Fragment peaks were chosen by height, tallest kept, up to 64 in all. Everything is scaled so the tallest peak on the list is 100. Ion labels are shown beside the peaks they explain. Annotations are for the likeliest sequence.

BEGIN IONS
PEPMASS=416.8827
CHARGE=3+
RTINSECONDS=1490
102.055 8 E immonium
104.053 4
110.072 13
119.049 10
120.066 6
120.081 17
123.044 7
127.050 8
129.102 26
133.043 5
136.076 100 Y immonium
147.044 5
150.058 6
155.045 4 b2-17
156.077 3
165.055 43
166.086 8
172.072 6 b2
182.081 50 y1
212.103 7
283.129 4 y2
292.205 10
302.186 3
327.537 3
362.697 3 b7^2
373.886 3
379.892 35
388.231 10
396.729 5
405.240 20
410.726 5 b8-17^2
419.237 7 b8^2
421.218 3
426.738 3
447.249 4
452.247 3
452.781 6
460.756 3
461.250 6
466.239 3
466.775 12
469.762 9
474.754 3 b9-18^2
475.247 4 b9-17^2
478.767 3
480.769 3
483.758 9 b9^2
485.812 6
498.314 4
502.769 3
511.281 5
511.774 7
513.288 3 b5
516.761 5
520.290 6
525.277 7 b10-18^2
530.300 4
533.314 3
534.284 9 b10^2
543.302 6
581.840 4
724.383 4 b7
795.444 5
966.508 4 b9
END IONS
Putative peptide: GNGKRPNLETY
How sure: very high
Mods: none
Monoisotopic mass: 1247.6258 Da
Precursor error: +0.3 ppm
Intensity explained: 38%
Cleavages seen: 6 of 10
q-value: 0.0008
Source protein: Ganglioside-induced differentiation-associated protein 1 (GDAP1, Q8TB36)
Species: Homo sapiens
Precursor neutral mass: 1247.626 Da
Order not shown by the fragments: G1-N2, G3-R5, P6-N7

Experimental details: The sample is from Homo sapiens. Sarkosyl-insoluble filaments were extracted from cortex of individuals with FTLD-TDP Type C and analysed by chymotryptic peptide mass spectrometry. The aim was to identify the proteins that make up the filaments, including ANXA11 together with TDP-43. Runs are STAGE-tip peptide fractions from two individuals. Conditions of this sample: material: prefrontal cortex, sarkosyl-insoluble filament extract; clinical group: FTLD-TDP type C; extract: sarkosyl-insoluble, chymotrypsin digest; fraction: 3. Enzyme used for proteolysis: chymotrypsin. Mass spectrometer: Q Exactive Plus. Fragmentation method: HCD.